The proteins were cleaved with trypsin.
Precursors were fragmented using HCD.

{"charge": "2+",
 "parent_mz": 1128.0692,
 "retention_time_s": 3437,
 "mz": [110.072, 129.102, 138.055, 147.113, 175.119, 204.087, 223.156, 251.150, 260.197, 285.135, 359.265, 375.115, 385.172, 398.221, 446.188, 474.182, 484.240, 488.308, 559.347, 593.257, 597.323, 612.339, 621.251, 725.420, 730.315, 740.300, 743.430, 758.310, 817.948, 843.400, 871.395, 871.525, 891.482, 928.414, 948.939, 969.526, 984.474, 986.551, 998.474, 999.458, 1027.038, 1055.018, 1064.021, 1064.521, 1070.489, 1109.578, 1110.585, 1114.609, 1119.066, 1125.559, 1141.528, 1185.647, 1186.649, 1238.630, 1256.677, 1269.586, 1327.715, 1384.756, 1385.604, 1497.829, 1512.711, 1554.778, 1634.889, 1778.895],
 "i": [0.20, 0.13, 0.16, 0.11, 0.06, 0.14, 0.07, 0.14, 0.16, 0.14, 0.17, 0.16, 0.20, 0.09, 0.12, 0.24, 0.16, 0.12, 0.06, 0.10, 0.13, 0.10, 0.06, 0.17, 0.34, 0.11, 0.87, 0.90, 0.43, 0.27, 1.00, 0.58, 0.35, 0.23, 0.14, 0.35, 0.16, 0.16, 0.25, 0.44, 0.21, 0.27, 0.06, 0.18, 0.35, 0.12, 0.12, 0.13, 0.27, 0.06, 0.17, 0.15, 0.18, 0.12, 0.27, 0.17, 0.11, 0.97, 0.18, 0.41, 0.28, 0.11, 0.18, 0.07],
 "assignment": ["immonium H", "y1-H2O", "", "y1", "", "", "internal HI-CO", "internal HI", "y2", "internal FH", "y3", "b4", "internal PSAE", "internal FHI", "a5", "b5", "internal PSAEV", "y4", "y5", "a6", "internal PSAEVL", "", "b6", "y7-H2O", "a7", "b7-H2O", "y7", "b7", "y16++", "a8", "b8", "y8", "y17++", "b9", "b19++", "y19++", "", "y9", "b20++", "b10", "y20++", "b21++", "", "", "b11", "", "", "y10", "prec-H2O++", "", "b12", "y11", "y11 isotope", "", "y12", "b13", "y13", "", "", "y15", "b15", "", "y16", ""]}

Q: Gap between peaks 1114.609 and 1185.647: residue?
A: It works out to 71.038, which fits alanine (A) (residue mass 71.037).

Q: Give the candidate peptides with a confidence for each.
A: SDDGVFHIGAAAQDKPSAEVLK - almost certain, 99%

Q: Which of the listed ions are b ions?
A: b4, b5, b6, b7, b8, b9, b10, b11, b12, b13, b15, b19, b20 and b21.

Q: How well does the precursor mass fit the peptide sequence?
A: The m/z calculates to 1128.0688, so the error is +0.4 ppm.

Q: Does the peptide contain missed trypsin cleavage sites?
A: Missed cleavages: none.

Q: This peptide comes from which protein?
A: Bridge-like lipid transfer protein family member 3A (BLTP3A, Q6BDS2), residues 1355 to 1376.